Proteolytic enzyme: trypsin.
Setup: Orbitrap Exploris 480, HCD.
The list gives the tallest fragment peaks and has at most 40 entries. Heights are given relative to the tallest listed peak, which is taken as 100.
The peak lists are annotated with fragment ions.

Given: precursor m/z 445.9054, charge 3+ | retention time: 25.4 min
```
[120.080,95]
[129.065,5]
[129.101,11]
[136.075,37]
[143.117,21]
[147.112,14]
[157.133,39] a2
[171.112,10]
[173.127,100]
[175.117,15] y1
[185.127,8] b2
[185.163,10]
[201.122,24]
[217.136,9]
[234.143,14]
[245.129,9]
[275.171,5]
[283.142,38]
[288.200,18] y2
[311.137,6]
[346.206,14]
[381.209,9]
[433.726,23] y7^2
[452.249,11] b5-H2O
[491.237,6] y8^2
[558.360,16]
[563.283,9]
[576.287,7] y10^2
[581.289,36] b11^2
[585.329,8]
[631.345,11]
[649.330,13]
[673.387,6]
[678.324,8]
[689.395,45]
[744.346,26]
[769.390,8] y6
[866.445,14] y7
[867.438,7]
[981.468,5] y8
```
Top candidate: ALGIDPTQHDIR
Assignment confidence: 99%
Modified residues: none
Theoretical neutral mass: 1334.6943 Da
Precursor mass error: +0.1 ppm
Intensity explained: 25%
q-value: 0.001
Measured neutral mass: 1334.694 Da
Stretches of unproven order: A1-L2, G3-I4, T7-D10